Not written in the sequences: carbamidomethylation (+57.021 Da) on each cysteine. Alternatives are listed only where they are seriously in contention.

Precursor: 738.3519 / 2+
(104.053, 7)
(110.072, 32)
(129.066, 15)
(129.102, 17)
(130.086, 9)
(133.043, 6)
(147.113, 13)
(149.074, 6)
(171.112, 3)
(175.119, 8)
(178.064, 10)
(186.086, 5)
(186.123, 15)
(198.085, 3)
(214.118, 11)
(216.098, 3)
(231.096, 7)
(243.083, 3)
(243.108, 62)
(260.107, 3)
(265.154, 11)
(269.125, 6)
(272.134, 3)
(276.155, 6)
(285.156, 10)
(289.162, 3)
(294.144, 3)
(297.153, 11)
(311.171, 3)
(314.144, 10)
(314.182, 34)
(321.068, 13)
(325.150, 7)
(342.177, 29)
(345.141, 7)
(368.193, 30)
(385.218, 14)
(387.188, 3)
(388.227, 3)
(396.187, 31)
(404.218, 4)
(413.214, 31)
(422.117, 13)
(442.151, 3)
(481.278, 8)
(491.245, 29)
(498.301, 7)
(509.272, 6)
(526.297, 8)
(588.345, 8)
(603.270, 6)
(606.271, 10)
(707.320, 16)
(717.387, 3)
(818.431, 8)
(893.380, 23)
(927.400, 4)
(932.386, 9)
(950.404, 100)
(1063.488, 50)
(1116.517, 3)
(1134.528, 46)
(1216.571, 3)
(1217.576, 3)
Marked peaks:
- y1, 147.113
- y2, 276.155
- y3, 404.218
- y4, 491.245
- y5, 606.271
- y6, 707.320
- y8, 893.380
- y9, 950.404
- y10, 1063.488
- y11, 1134.528
- b2, 129.066
- b3, 243.108
- b4, 342.177
- b5, 413.214
- b6, 526.297
- y1-H2O, 129.102
- y1-NH3, 130.086
- y3-NH3, 387.188
- y9-H2O, 932.386
- y11-H2O, 1116.517
- y12-NH3, 1216.571
- b4-NH3, 325.150
- b5-NH3, 396.187
- b6-NH3, 509.272
- a4, 314.182
- a5, 385.218
- a6, 498.301
- internal VA, 171.112
- internal AN, 186.086
- internal NV-CO, 186.123
- internal SQ-H2O, 198.085
- internal NV, 214.118
- internal SQ, 216.098
- internal ET, 231.096
- internal ANV, 285.156
- internal SQE, 345.141
- y12-NH3 isotope, 1217.576
Best candidate: GANVAIGGETDSQEK [99%]
Mods: none
Chemical formula: C59H98N18O26
Calculated monoisotopic mass: 1474.6900 Da
Mass error: -0.5 ppm
Cleavages seen: 12 of 14
Measured neutral mass: 1474.689 Da
Residues whose order the peaks leave open: G1-A2, G8-E9

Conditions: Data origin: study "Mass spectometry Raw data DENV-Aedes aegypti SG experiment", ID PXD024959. The study covers Aedes aegypti and Dengue virus. DENV2 virions grown in C6/36 cells, sucrose-gradient purified, incubated 1 h at 30 °C with or without salivary gland extract, re-purified, heat inactivated, precipitated, trypsin digested; LC-MS/MS on Orbitrap; Mascot/Scaffold search. The enzyme used for digestion was trypsin.